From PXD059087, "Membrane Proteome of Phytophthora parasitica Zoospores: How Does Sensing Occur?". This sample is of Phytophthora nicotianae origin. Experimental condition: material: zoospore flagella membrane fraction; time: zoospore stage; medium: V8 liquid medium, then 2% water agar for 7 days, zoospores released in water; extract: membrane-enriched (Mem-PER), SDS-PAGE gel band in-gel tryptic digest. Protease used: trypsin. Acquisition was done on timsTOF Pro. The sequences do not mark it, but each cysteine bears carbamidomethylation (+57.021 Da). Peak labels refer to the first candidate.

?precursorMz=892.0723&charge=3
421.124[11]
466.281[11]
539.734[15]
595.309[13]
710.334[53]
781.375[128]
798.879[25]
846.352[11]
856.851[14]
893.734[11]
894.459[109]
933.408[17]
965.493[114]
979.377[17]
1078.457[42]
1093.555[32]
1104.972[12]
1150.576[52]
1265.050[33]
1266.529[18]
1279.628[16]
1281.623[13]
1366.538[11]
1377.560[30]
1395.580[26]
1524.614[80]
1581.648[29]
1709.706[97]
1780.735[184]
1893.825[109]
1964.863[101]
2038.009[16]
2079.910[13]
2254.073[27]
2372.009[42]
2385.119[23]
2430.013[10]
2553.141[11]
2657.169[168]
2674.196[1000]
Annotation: none
Likeliest peptide: none found
Measured neutral mass: 2673.195 Da